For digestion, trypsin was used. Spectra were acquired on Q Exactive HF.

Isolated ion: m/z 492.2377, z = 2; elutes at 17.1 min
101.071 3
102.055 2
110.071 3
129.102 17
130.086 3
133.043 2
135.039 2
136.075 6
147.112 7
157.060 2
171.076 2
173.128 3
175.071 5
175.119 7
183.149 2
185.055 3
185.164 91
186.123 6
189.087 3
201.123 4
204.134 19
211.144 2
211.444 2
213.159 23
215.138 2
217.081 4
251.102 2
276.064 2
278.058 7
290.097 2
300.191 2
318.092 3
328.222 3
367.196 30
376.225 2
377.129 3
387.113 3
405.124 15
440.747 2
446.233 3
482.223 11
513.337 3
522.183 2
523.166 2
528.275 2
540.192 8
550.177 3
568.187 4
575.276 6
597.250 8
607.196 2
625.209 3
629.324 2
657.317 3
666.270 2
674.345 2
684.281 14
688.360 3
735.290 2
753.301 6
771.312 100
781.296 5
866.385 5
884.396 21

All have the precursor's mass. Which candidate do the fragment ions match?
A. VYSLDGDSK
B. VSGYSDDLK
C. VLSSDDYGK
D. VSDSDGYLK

C
Matched b and y ions: 2 for A, 2 for B, 10 for C and 2 for D.

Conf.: 0.99
Fragment assignments: 771.312 -> y7 | 185.164 -> a2 | 367.196 -> y3 | 213.159 -> b2 | 884.396 -> y8 | 204.134 -> y2 | 129.102 -> y1-H2O | 405.124 -> internal SSDD | 684.281 -> y6 | 482.223 -> y4 | 597.250 -> y5 | 147.112 -> y1 | 753.301 -> y7-H2O | 186.123 -> y2-H2O | 136.075 -> immonium Y | 866.385 -> y8-H2O | 175.071 -> internal SS | 201.123 -> internal LS | 130.086 -> y1-NH3 | 318.092 -> internal SDD | 173.128 -> internal LS-CO | 290.097 -> internal SSD | 666.270 -> y6-H2O | 157.060 -> internal SS-H2O | 300.191 -> b3